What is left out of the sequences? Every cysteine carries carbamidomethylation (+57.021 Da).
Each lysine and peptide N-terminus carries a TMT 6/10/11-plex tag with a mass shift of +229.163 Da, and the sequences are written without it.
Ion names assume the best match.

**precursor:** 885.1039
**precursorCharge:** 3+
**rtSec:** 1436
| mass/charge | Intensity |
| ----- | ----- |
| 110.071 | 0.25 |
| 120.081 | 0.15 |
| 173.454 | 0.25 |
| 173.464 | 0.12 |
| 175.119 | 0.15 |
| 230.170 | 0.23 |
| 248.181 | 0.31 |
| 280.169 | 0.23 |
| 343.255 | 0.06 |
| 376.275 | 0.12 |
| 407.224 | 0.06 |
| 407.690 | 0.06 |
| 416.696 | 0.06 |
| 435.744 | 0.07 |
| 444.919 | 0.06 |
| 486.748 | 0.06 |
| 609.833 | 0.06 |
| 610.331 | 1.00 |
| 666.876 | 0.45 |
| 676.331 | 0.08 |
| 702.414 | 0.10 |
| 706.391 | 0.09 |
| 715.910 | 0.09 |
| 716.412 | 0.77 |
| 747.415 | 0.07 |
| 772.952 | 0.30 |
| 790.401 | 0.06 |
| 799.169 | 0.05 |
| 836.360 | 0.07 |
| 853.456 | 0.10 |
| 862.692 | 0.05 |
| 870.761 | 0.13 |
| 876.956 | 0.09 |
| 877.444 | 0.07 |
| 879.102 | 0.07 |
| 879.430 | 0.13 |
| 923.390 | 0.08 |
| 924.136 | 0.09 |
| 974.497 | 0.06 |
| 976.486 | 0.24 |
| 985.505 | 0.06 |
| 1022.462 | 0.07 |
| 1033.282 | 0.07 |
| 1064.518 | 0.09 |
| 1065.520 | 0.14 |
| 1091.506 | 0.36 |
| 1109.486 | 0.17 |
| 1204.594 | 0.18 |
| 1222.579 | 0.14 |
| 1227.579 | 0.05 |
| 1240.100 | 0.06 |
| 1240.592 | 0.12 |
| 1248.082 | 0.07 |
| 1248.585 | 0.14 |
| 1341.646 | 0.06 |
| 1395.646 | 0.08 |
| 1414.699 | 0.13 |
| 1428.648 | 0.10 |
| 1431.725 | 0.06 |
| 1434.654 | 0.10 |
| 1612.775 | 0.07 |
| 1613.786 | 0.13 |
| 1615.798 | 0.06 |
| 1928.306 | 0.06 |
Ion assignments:
  175.119 y(1)
  280.169 y(4) 2+
  435.744 y(7) 2+
  610.331 y(10) 2+
  1431.725 y(12)
  676.331 b(4)
  836.360 b(5)
  923.390 b(6)
  1022.462 b(7)
  1109.486 b(8)
  1222.579 b(9)
  1434.654 b(11)
  1240.100 b(20) 2+
  853.456 y(7)-NH3
  1414.699 y(12)-NH3
  879.102 parent-H2O 3+
  879.430 parent-NH3 3+
  120.081 imm. F
  230.170 intact tag
  1240.592 b(20) 2+ 13C
Possible identities:
- GTCQCSVSLPDTTFPVDRVER - confident, 99%
Modifications: only the fixed ones
Mass error: +2.3 ppm
Share of listed intensity explained: 35%
Bonds covered: 10 of 20
Protein's organism: Homo sapiens
Apparently also in the isolation window: ISNYGWDQSDK (2+), giving y(1) 376.275, y(4) 706.391, y(7) 1064.518, b(7) 1065.520, y(8) 1227.579, b(10) 1395.646

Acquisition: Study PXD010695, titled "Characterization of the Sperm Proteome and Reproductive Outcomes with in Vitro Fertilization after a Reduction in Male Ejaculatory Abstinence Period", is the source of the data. Sample origin: Homo sapiens. The enzyme used for digestion was trypsin. The measurements used Orbitrap Fusion as the mass spectrometer and HCD for fragmentation.